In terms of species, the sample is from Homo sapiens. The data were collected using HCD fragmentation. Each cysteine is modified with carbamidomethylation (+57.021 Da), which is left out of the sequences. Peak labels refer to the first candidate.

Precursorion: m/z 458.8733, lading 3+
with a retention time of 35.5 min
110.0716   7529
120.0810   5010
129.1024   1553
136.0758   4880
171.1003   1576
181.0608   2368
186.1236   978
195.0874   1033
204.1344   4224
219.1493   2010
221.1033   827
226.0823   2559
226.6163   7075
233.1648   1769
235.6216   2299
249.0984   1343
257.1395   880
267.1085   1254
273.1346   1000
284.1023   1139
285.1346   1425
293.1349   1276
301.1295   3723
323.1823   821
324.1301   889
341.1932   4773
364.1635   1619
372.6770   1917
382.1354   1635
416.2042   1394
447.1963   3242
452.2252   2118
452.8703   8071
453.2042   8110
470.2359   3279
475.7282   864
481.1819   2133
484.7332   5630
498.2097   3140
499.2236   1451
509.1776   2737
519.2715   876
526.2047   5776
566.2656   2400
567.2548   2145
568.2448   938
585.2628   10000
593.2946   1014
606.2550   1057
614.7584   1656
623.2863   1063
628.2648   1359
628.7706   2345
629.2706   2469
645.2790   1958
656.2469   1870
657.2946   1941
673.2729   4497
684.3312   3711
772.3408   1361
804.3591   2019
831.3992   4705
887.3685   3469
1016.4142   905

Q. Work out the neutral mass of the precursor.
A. From (m/z − 1.00728) × 3 we get 1373.598 Da.

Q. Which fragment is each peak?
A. 110.0716 Imm-H, 120.0810 Imm-F, 129.1024 y1-18, 136.0758 Imm-Y, 171.1003 y3^2+, 186.1236 y2-18, 195.0874 int. HG, 204.1344 y2, 226.0823 b2-18, 226.6163 y4-18^2+, 235.6216 y4^2+, 249.0984 int. EH-18, 257.1395 int. HF-28, 267.1085 int. EH, 273.1346 int. YH-28, 285.1346 int. HF, 293.1349 y5^2+, 301.1295 int. YH, 323.1823 y3-18, 324.1301 int. EHG, 341.1932 y3, 382.1354 int. DEH, 416.2042 y7^2+, 452.2252 y4-18, 452.8703 p-18^3+, 453.2042 p-18^3+ iso1, 470.2359 y4, 475.7282 y8-18^2+, 484.7332 y8^2+, 526.2047 b4-18, 566.2656 y9^2+, 567.2548 y5-18, 585.2628 y5, 614.7584 b10^2+, 623.2863 y10^2+, 673.2729 b5-18, 684.3312 y6, 772.3408 b6-18, 831.3992 y7, 887.3685 b7-18, 1016.4142 b8-18

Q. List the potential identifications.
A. ENYHFVDEHGK (99%)

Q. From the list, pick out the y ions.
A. y2, y3, y4, y5, y6, y7, y8, y9 and y10.

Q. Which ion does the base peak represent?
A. The peak at m/z 585.2628 is assigned to y5, which represents the last 5 residues (DEHGK), charge 1+.

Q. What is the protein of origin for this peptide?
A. Clathrin interactor 1 (CLINT1, Q14677), residues 112 to 122.

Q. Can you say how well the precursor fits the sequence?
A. The error is -1.4 ppm relative to the theoretical m/z of 458.8740.